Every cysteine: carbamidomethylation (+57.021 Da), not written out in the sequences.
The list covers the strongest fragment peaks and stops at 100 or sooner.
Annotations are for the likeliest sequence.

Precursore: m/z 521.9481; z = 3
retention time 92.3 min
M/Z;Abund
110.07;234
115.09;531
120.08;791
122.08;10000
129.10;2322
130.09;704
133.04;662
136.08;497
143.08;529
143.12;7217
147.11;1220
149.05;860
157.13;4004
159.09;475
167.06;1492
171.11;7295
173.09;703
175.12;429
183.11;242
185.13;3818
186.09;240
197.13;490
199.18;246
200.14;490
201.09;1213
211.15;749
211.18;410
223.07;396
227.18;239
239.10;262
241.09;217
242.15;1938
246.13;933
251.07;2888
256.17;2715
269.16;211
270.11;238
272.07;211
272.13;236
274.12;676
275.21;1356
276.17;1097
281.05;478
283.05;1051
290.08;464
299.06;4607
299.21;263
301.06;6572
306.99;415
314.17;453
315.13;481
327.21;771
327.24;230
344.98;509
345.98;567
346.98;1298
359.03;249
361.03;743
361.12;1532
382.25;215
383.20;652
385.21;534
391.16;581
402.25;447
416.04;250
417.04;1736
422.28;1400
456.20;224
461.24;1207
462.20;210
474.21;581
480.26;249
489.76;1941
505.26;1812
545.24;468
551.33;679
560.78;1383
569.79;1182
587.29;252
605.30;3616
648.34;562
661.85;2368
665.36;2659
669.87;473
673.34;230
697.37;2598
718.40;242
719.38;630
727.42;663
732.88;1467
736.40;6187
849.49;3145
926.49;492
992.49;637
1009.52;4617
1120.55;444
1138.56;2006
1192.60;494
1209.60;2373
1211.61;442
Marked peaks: 115.09 (internal AA-CO), 120.08 (immonium F), 129.10 (y1-H2O+), 130.09 (y1-NH3+), 133.04 (immonium C(cam)), 143.08 (internal AA), 143.12 (a2+), 147.11 (y1+), 157.13 (internal AL-CO), 171.11 (b2+), 173.09 (internal AE-CO), 185.13 (internal AL), 186.09 (internal AN), 201.09 (internal AE), 242.15 (b3+), 246.13 (internal CI-CO), 256.17 (internal AAL), 272.07 (internal EC-H2O), 274.12 (internal CI), 275.21 (y2+), 276.17 (internal FK), 290.08 (internal EC), 314.17 (internal LAE), 315.13 (internal ANE), 327.21 (internal AALA), 361.12 (internal AEC), 385.21 (internal ALAE), 391.16 (internal NEF), 422.28 (y3+), 474.21 (internal LAEC), 505.26 (y8++), 551.33 (y4+), 560.78 (y9-H2O++), 569.79 (y9++), 605.30 (y10++), 648.34 (y5-NH3+), 661.85 (y11++), 665.36 (y5+), 697.37 (y12++), 718.40 (y6-H2O+), 719.38 (y6-NH3+), 732.88 (y13++), 736.40 (y6+), 849.49 (y7+), 992.49 (y8-NH3+), 1009.52 (y8+), 1120.55 (y9-H2O+), 1138.56 (y9+), 1209.60 (y10+)
Candidates, best first:
1. VAALAECIANEFKK (prob. 0.99)
Modifications: only the fixed ones; Formula: C69H114N18O21S; Calculated mass: 1562.8127 Da; Error: +6.3 ppm; Bond coverage: 13 of 13; Source protein: Putative secreted protein (A0A4D5RNH9); Neutral mass: 1562.822 Da

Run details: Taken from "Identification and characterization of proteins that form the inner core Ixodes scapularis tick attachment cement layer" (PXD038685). Organisms in this study: Ixodes scapularis and Oryctolagus cuniculus. Conditions of this sample: extract: urea protein extract, trypsin digest. Digestion: trypsin. The instrument in this experiment was Q Exactive HF.